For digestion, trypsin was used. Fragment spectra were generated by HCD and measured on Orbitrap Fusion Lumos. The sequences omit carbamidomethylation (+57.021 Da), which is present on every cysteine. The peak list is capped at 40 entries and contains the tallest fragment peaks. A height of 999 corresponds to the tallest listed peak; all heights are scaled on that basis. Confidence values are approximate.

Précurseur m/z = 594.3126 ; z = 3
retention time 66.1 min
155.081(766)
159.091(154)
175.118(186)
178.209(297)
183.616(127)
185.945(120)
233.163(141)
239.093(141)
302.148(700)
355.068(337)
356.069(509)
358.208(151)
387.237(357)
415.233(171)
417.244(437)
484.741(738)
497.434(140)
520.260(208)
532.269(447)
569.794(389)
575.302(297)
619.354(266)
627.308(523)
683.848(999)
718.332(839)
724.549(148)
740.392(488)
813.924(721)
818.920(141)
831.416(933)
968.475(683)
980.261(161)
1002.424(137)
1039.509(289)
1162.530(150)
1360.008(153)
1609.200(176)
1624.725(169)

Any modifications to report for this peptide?
No, none.

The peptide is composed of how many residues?
Peptide length = 16 residues.

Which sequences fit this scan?
GPFLLDVAHLADDIER
Probability: 99%

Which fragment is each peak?
* 155.081 = b2
* 175.118 = y1
* 302.148 = b3
* 358.208 = internal-PFL
* 387.237 = a4
* 415.233 = b4
* 417.244 = y3
* 484.741 = y8^2+
* 520.260 = y9^2+
* 532.269 = y4
* 569.794 = y10^2+
* 575.302 = y15^3+
* 627.308 = y11^2+
* 683.848 = y12^2+
* 718.332 = y6
* 740.392 = y13^2+
* 813.924 = y14^2+
* 831.416 = y7
* 968.475 = y8
* 1039.509 = y9